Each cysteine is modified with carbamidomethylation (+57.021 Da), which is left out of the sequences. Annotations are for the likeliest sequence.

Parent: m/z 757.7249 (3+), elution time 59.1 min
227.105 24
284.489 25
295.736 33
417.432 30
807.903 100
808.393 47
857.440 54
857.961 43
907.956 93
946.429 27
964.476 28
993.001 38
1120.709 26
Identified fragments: 807.90 is y15++, 857.44 is y16++, 907.96 is y17++, 993.00 is y19++
Suggested sequence: TGGAGLTVGGLEDDDGLLTTRPR [uncertain]
Precursor neutral mass: 2270.153 Da

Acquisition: Origin (species): Aspergillus brasiliensis CBS 101740. Sample conditions: strain: CBS 101740; material: conidia; treatment: pulsed light; dose: 1.24 J/cm2. Digested with trypsin. Instrument | Q Exactive HF.